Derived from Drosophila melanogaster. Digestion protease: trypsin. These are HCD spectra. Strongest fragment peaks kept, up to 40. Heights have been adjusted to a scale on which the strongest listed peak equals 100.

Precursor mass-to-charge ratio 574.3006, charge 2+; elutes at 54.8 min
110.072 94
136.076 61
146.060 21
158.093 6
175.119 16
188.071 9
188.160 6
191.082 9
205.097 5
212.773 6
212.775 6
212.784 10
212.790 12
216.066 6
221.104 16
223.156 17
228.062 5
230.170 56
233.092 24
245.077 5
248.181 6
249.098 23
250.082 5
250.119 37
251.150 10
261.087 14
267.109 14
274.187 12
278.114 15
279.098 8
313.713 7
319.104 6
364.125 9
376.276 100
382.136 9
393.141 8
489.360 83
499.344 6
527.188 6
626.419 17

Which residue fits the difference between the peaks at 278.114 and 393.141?
The peaks are 115.027 apart, matching aspartate (D) with residue mass 115.027.

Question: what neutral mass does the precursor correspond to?
The m/z less the proton mass (1.00728), all multiplied by 2, is 1146.587 Da.

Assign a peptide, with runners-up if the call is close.
1) NYDEHLK[TMT6plex], 0.95

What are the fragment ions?
376.276 is y(1), 489.360 is y(2), 626.419 is y(3), 278.114 is b(2), 393.141 is b(3), 261.087 is b(2)-NH3, 250.119 is a(2), 223.156 is int(HL-CO), 245.077 is int(DE), 249.098 is int(EH-H2O), 251.150 is int(HL), 267.109 is int(EH), 279.098 is int(YD), 364.125 is int(DEH-H2O), 382.136 is int(DEH), 110.072 is imm. H, 136.076 is imm. Y, 230.170 is whole tag

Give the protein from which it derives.
Nuclear pore complex protein Nup50 (Nup50, Q7K0D8), residues 228 to 234.

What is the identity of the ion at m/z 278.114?
At m/z 278.114: b(2), corresponding to the first 2 residues (NY), charge 1+.